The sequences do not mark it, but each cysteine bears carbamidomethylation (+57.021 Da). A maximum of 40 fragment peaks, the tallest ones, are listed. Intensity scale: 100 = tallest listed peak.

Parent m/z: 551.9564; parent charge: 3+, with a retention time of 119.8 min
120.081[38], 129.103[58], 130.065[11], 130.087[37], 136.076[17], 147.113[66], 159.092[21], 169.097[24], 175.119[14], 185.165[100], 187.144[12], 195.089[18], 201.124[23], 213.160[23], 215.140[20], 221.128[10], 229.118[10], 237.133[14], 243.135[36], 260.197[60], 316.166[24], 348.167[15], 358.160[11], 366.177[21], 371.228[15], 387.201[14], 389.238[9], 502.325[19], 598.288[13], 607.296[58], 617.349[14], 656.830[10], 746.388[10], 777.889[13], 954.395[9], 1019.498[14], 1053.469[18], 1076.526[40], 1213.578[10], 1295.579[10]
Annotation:
- 147.113: y1 +K
- 260.197: y2 +L
- 389.238: y3 +E
- 502.325: y4 +L
- 617.349: y5 +D
- 746.388: y6 +E
- 1019.498: y8 +SW
- 1076.526: y9 +G
- 1213.578: y10 +H
- 607.296: y10^2
- 656.830: y11^2 +V
- 777.889: y13^2 +LE
- 213.160: b2 +VL
- 129.103: y1-H2O
- 130.087: y1-NH3
- 371.228: y3-H2O
- 598.288: y10-H2O^2
- 185.165: a2
- 195.089: internal-HG
- 201.124: internal-EV-CO
- 215.140: internal-LE-CO
- 229.118: internal-EV
- 237.133: internal-VH
- 243.135: internal-LE
- 348.167: internal-EVH-H2O
- 358.160: internal-EDL
- 366.177: internal-EVH
- 159.092: W immonium
Candidate: VLEVHGSWEDLELK, confident
Mods: none | Calculated mass: 1652.8410 Da | Error: +3.9 ppm | Matched intensity: 79% | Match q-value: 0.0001 | Order not shown by the fragments: S7-W8

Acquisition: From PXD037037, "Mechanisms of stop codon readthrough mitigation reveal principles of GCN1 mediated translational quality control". Species listed for the study: Caenorhabditis elegans and Homo sapiens. Proteolytic enzyme: trypsin. Note that the data were acquired on Q Exactive HF with HCD fragmentation.